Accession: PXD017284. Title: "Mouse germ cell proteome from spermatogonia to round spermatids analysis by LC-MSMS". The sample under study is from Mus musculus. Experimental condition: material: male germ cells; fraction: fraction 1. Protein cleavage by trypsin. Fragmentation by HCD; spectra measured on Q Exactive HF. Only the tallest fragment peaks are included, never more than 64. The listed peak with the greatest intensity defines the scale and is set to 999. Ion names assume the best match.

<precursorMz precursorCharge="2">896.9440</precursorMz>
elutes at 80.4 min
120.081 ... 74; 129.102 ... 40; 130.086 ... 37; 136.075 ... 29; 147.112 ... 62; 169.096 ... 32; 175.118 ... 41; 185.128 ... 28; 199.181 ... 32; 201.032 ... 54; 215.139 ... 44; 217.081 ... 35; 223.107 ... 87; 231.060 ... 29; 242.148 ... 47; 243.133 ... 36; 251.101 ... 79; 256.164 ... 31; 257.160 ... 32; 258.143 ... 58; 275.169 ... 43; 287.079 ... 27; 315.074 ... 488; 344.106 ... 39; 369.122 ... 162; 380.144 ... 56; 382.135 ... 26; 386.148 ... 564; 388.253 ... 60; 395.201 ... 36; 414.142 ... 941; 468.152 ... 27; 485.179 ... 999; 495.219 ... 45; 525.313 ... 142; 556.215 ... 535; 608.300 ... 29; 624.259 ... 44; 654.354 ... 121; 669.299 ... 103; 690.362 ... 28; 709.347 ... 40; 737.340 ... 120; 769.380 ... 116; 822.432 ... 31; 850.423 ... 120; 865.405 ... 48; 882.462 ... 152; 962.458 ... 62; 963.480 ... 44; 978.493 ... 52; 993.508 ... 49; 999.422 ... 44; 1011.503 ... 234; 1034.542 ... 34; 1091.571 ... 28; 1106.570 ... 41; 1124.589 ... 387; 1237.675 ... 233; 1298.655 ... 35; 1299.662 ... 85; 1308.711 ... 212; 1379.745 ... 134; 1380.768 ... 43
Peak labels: 129.102 = y1-18, 130.086 = y1-17, 147.112 = y1, 185.128 = int. AI, 201.032 = b2, 215.139 = int. LE-28, 242.148 = int. LQ, 243.133 = int. LE, 256.164 = int. AAI, 257.160 = y2-18, 258.143 = y2-17, 275.169 = y2, 287.079 = a3, 315.074 = b3, 382.135 = int. DEH, 386.148 = a4, 388.253 = y3, 414.142 = b4, 468.152 = b5-17, 485.179 = b5, 495.219 = int. LDEH, 525.313 = y4, 556.215 = b6, 654.354 = y5, 669.299 = b7, 769.380 = y6, 882.462 = y7, 1011.503 = y8, 1106.570 = y9-18, 1124.589 = y9, 1237.675 = y10, 1308.711 = y11, 1379.745 = y12
Match: C[Pyro-carbamidomethyl]GNVAAILELDEHLQK
Assignment confidence: 0.75
Observed mass: 1791.873 Da